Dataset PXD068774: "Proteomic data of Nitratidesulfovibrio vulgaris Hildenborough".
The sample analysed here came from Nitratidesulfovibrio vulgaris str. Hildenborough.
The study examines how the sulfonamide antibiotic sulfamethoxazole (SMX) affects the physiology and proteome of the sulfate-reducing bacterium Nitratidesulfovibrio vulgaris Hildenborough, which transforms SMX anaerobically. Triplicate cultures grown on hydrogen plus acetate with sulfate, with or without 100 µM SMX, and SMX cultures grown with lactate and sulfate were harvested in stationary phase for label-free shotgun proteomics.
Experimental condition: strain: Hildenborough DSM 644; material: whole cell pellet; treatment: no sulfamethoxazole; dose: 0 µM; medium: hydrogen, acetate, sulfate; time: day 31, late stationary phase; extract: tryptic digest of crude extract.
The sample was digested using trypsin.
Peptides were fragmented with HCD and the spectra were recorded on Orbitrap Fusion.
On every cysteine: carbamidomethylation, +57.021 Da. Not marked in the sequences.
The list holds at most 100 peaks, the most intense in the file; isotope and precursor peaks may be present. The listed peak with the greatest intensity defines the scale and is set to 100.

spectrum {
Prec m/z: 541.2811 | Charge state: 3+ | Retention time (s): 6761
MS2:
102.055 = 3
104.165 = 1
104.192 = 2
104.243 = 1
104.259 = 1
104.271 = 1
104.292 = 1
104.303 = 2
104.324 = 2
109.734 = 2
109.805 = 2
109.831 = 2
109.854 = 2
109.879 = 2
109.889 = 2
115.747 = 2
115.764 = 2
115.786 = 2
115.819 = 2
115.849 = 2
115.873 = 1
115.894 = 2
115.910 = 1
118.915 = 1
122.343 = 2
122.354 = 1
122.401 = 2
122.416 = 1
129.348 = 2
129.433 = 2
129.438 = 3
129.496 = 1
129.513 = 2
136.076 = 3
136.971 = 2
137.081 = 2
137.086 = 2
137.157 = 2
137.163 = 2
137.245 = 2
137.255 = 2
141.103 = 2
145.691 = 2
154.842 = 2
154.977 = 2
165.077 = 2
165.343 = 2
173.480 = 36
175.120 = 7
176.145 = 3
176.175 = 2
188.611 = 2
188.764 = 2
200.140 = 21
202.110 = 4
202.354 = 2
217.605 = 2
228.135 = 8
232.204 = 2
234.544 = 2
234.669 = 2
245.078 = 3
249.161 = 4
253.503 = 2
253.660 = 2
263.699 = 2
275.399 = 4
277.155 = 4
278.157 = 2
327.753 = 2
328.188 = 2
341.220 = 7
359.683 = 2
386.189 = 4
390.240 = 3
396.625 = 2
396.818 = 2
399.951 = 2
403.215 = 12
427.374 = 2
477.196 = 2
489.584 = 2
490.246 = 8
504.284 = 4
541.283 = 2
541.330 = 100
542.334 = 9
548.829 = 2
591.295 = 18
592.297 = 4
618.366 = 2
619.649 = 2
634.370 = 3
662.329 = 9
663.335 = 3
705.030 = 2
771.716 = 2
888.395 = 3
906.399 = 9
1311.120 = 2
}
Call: NILYLVDEATSPMR - firm
Mods: none | Chemical formula: C71H116N18O23S | Precursor error: +2.0 ppm | Intensity explained: 31% | Bonds covered: 9 of 13 | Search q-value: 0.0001 | Protein: D-lactate dehydrogenase (cytochrome) (DVU_0253, Q72FG1) | Protein positions: 928-941 | Measured neutral mass: 1620.821 Da
Interpreted peaks: E immonium (102.055); Y immonium (136.076); y1 (175.120); a2 (200.140); y3^2+ (202.110); b2 (228.135); internal-LVD (328.188); b3 (341.220); y3-NH3 (386.189); internal-ILY (390.240); y3 (403.215); y4 (490.246); b4 (504.284); parent^3+ (541.283); y5 (591.295); y5 isotope (592.297); y6 (662.329); y6 isotope (663.335); y8-H2O (888.395); y8 (906.399)